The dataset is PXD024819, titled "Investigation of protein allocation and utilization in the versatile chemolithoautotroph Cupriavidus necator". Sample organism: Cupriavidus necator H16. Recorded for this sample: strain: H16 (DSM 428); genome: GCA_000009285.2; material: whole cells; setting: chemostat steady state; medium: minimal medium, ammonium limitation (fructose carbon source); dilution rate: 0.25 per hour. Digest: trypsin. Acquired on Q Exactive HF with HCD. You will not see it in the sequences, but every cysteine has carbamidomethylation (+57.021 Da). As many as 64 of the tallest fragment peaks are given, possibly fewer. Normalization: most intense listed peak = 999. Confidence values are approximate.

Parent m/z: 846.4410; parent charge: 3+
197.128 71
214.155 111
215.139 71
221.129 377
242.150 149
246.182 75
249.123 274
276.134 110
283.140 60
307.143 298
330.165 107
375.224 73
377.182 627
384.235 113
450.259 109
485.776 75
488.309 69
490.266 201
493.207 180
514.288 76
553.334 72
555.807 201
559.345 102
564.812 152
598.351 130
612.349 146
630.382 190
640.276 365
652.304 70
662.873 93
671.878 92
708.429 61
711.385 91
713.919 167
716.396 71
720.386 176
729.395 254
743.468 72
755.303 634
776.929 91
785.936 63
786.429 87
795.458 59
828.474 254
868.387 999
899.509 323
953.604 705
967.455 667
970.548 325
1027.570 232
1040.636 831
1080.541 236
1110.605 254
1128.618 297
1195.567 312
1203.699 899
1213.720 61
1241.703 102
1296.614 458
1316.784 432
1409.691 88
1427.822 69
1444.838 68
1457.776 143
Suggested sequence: INRPFTVAAGTLTDLVLDFDACK
P(correct): 0.99
Mods: only the fixed ones | Chemical formula: C113H181N29O35S | Error: +0.6 ppm | Bond coverage: 15 of 22 | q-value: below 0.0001 | Measured neutral mass: 2536.301 Da | Stretches of unproven order: I1-R3, P4-V7, D20-A21, C22-K23
Peak assignments: 868.387 is y7 | 967.455 is y8 | 755.303 is y6 | 1296.614 is y11 | 640.276 is y5 | 970.548 is b9 | 899.509 is b8 | 1195.567 is y10 | 307.143 is y2 | 1128.618 is b11 | 828.474 is b7 | 1110.605 is b11-H2O | 1080.541 is y9 | 1027.570 is b10 | 555.807 is b11-H2O^2 | 493.207 is y4 | 720.386 is b14-H2O^2 | 564.812 is b11^2 | 242.150 is internal-VAA | 612.349 is b12-H2O^2 | 1457.776 is b14 | 384.235 is b3 | 450.259 is b8^2 | 330.165 is internal-LTD | 1241.703 is b12 | 662.873 is b13-H2O^2 | 671.878 is b13^2 | 776.929 is b15-H2O^2 | 1409.691 is y12 | 514.288 is b10^2 | 485.776 is b9^2 | 215.139 is internal-TL | 197.128 is internal-TL-H2O | 785.936 is b15^2
Likely co-fragmented peptide: TFQLYSPLIAAIEVK [z=2] - 246.182 is y2 | 249.123 is b2 | 375.224 is y3 | 377.182 is b3 | 488.309 is y4 | 490.266 is b4 | 559.345 is y5 | 630.382 is y6 | 743.468 is y7 | 953.604 is y9 | 1040.636 is y10 | 1203.699 is y11 | 1316.784 is y12 | 1444.838 is y13